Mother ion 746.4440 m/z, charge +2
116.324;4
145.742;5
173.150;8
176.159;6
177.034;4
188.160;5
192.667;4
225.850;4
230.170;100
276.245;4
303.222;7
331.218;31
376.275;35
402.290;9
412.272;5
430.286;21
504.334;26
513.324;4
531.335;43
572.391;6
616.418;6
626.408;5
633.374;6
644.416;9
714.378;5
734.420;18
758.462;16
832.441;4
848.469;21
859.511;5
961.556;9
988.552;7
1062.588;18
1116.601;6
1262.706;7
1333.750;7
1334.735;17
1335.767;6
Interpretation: (tmt)-TVTINTEQK(tmt)
Confidence: 0.99
Formula: C59[13C]8H116N14[15N]2O21; Calculated monoisotopic mass: 1490.8710 Da; From protein: Myosin light chain kinase, smooth muscle (MYLK, Q15746); Protein positions: 1451-1459; Order taken from the database: none
Peak assignments:
116.324;4 (unknown)
145.742;5 (unknown)
173.150;8 (unknown)
176.159;6 (unknown)
177.034;4 (unknown)
188.160;5 (unknown)
192.667;4 (unknown)
225.850;4 (unknown)
230.170;100 (whole tag)
276.245;4 (unknown)
303.222;7 (a(1))
331.218;31 (b(1))
376.275;35 (y(1))
402.290;9 (a(2))
412.272;5 (b(2)-H2O)
430.286;21 (b(2))
504.334;26 (y(2))
513.324;4 (b(3)-H2O)
531.335;43 (b(3))
572.391;6 (unknown)
616.418;6 (a(4))
626.408;5 (b(4)-H2O)
633.374;6 (y(3))
644.416;9 (b(4))
714.378;5 (unknown)
734.420;18 (y(4))
758.462;16 (b(5))
832.441;4 (unknown)
848.469;21 (y(5))
859.511;5 (b(6))
961.556;9 (y(6))
988.552;7 (b(7))
1062.588;18 (y(7))
1116.601;6 (b(8))
1262.706;7 (unknown)
1333.750;7 (unknown)
1334.735;17 (unknown)
1335.767;6 (unknown)

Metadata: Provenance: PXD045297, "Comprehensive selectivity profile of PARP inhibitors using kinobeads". Sample origin: Homo sapiens. Conditions of this sample: material: lysate mix of HEK293, K-562, HepG2 cells and placenta; method: kinobeads pull-down, TMT labelled. The proteins underwent trypsin digestion.